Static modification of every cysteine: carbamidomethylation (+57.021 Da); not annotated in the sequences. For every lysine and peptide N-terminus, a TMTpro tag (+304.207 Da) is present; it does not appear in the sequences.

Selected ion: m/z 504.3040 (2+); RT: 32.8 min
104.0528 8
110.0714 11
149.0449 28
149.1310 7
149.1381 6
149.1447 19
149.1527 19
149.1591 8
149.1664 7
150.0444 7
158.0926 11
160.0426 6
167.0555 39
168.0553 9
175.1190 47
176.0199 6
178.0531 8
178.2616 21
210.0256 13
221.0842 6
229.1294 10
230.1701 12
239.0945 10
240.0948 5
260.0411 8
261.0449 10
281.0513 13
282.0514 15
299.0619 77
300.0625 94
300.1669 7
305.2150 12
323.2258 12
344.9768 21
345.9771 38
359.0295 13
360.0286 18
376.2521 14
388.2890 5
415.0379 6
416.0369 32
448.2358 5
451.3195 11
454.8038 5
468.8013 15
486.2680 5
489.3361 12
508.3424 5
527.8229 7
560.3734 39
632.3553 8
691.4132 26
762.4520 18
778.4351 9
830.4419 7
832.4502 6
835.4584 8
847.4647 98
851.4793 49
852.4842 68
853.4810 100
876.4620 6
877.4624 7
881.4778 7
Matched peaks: 175.1190 = y(1), 448.2358 = y(4), 632.3553 = y(6), 376.2521 = b(1), 489.3361 = b(2), 560.3734 = b(3), 691.4132 = b(4), 762.4520 = b(5), 158.0926 = y(1)-NH3, 229.1294 = y(2)-NH3, 300.1669 = y(3)-NH3, 104.0528 = M immonium, 305.2150 = cleaved tag
Proposed sequence: ALAMAAR
Match probability: 99%
Modifications: only the fixed ones
Molecular formula: C37[13C]7H79N11[15N]2O11S
Calculated mass: 1006.5918 Da
Bonds covered: 6 of 6
Protein match: Myosin-14 (Myh14, Q6URW6)
Residues: 1634-1640
Organism: Mus musculus
Observed mass: 1006.593 Da
Residues whose order the peaks leave open: none

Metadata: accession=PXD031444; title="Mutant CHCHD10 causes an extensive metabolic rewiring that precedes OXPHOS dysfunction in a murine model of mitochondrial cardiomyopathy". Source species: Mus musculus. Sample details: material: heart. Protein digestion was performed with trypsin. Instrument: Orbitrap Fusion Lumos (fragmentation by HCD).